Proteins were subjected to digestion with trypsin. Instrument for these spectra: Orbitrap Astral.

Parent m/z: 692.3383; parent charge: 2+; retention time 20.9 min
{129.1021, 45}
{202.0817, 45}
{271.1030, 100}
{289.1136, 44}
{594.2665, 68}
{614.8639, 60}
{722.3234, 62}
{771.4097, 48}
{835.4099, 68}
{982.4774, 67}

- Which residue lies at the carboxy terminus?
  It is arginine (R).

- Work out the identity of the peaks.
  594.27 [y6], 722.32 [y7 +Q], 835.41 [y8 +L], 982.48 [y9 +F], 202.08 [b2 +SN], 289.11 [b3 +S], 771.41 [y8-CH4SO], 271.10 [b3-H2O]

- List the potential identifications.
  SNSIFLQGM[+15.9949]AGSR (prob. 99%)